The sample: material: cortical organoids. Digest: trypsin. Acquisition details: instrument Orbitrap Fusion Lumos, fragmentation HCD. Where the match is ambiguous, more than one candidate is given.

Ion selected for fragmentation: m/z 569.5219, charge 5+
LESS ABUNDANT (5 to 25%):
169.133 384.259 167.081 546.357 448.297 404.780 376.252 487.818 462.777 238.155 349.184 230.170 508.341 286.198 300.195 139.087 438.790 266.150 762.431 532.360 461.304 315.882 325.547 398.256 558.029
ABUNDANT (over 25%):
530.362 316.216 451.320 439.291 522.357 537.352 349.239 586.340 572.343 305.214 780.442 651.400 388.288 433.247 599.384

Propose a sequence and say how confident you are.
[TMTpro]-AK[TMTpro]S[Phospho]PVPK[TMTpro]S[Phospho]PVEEAK[TMTpro], confident

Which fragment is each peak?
{"y(1)": 451.320, "y(2)": 522.357, "y(3)": 651.400, "y(4)": 780.442, "b(1)": 376.252, "b(2)^2+": 404.780, "b(5)^2+": 586.340, "y(4)-18": 762.431, "b(3)-98^2+": 439.291, "b(4)-98^2+": 487.818, "b(5)-98^2+": 537.352, "whole tag": 305.214}